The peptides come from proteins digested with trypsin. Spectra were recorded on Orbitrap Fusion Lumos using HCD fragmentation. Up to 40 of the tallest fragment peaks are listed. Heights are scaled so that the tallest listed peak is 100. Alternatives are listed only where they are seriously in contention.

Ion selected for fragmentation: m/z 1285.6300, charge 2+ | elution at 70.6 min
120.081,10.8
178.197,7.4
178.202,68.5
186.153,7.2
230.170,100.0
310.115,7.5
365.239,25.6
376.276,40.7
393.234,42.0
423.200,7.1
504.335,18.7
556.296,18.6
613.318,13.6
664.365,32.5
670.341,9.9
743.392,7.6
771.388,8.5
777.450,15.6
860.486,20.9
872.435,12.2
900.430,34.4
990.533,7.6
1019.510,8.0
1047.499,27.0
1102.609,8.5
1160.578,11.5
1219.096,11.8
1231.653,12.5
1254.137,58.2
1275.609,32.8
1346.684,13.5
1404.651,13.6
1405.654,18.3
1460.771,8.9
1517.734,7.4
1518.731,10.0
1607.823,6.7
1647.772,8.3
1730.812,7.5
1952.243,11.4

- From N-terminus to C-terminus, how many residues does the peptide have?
  Number of residues: 17.

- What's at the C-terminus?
  Lysine, symbol K.

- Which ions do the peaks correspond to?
  120.081 -> F immonium, 230.170 -> cleaved tag, 365.239 -> a1, 376.276 -> y1, 393.234 -> b1, 504.335 -> y2, 556.296 -> b2, 613.318 -> b3, 664.365 -> y3, 670.341 -> b4, 743.392 -> a5, 771.388 -> b5, 777.450 -> y4, 860.486 -> y5-CH4SO, 872.435 -> a6, 900.430 -> b6, 1019.510 -> a7, 1047.499 -> b7, 1102.609 -> y7-CH4SO, 1160.578 -> b8, 1231.653 -> y8-CH4SO, 1275.609 -> b9, 1346.684 -> y9-CH4SO, 1404.651 -> b10, 1405.654 -> b10 13C, 1517.734 -> b11, 1518.731 -> b11 13C

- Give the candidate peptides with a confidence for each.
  {"(+229.16)-YYGGTEFIDELEM(+15.99)LC(+57.02)QK(+229.16)": "99%"}

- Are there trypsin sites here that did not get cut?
  No.

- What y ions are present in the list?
  y1, y2, y3 and y4.